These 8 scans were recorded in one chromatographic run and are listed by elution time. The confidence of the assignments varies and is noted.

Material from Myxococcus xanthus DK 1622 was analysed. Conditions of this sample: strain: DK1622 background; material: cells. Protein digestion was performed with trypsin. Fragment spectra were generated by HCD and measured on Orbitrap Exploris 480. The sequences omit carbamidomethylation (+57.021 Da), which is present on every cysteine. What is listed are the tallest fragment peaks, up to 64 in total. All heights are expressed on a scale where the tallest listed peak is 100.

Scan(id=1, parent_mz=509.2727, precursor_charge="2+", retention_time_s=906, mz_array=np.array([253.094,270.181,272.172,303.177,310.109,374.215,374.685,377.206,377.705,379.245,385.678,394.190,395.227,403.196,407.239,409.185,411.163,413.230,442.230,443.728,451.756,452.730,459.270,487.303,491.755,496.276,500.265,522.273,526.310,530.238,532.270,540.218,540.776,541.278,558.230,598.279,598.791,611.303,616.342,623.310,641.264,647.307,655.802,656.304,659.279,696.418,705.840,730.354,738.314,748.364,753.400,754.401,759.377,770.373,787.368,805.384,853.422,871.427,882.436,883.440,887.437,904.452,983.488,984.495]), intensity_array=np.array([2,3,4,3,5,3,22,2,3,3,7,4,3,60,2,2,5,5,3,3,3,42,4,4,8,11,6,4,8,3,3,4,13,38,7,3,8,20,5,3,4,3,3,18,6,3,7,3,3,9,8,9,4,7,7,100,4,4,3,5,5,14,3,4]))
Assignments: none
Assignment: no confident match

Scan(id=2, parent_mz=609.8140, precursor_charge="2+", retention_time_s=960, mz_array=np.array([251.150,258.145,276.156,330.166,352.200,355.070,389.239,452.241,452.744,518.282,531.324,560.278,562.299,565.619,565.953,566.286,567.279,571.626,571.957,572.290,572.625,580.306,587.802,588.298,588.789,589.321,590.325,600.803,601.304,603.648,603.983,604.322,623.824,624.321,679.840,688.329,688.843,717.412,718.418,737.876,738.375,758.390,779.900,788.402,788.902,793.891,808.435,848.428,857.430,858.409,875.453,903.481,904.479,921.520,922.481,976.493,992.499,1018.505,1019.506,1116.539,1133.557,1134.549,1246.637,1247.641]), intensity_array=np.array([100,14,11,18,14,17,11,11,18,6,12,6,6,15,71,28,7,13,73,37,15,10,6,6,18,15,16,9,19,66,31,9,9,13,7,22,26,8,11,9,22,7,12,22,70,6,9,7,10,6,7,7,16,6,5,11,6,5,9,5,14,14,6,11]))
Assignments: none
Assignment: none found
Several fragments fit a peptide of similar m/z: IHTVELNDGEKAELEK (3+, m/z 608.98): 251.15 = b2; 276.16 = y2; 352.20 = b3; 389.24 = y3; 518.28 = y4; 580.31 = b5; 589.32 = y5; 717.41 = y6; 903.48 = y8; 1018.51 = y9

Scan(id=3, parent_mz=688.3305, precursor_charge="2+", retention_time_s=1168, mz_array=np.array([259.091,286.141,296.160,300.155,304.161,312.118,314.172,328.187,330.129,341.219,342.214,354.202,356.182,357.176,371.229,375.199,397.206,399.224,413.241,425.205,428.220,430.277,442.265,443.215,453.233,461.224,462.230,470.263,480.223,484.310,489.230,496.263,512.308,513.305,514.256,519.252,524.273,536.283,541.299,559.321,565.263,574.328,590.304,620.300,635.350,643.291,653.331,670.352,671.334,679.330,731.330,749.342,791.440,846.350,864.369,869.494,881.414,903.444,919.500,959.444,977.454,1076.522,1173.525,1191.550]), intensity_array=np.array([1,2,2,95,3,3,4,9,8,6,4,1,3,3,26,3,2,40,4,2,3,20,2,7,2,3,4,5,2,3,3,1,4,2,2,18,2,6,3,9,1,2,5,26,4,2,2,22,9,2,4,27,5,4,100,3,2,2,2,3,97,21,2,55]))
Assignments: none
Assignment: no confident match

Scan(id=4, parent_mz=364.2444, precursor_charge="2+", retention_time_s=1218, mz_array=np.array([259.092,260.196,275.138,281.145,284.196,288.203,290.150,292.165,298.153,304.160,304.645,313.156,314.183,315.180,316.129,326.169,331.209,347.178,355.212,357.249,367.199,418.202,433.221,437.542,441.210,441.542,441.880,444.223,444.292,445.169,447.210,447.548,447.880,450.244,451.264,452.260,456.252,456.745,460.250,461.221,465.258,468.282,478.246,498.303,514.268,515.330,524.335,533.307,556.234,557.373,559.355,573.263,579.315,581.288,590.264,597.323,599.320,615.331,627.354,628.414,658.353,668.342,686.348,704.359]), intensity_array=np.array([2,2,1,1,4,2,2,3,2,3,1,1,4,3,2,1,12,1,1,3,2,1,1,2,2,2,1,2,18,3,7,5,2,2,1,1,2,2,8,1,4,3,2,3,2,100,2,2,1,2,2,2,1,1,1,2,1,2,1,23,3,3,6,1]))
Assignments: 331.21 = y3 +GVR; 444.29 = y4 +I; 515.33 = y5 +A; 628.41 = y6 +L; 284.20 = b3 +VLA; 314.18 = y3-NH3; 498.30 = y5-NH3
Assignment: VLAIGVR
Confidence: likely

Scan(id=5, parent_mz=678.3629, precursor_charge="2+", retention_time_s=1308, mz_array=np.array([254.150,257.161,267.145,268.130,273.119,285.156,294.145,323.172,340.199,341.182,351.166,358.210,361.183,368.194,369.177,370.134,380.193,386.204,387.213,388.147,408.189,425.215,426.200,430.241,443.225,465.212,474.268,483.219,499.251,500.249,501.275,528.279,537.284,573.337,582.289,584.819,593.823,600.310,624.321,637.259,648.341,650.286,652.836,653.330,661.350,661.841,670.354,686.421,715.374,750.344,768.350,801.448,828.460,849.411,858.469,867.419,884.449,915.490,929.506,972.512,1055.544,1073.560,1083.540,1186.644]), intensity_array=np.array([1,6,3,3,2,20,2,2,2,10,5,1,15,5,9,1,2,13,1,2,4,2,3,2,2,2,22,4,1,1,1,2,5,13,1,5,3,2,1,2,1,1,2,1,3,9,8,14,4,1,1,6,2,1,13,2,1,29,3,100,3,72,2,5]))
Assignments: none
Assignment: unknown

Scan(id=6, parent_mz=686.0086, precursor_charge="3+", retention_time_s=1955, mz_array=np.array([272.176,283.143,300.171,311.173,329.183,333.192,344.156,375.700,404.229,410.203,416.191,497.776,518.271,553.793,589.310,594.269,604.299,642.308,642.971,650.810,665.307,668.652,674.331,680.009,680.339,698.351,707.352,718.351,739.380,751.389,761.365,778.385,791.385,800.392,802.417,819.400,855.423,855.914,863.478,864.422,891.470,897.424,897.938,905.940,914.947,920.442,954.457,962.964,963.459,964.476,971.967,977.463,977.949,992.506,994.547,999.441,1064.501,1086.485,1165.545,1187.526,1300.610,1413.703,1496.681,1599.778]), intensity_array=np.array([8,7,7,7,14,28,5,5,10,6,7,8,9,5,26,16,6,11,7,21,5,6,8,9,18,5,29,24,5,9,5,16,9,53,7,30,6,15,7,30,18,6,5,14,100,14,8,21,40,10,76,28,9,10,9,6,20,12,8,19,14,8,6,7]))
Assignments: none
Assignment: unknown

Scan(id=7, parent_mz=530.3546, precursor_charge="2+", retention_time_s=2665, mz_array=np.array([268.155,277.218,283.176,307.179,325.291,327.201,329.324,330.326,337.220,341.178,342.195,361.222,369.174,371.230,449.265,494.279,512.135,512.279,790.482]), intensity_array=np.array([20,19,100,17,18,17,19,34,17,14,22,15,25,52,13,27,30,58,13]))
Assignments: none
Assignment: no confident match

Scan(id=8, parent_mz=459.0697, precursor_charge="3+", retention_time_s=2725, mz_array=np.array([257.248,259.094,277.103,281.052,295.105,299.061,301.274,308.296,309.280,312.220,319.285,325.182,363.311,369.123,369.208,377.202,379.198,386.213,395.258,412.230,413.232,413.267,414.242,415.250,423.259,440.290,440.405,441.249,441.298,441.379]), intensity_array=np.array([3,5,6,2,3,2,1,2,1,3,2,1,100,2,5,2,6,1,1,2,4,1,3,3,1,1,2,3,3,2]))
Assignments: none
Assignment: unknown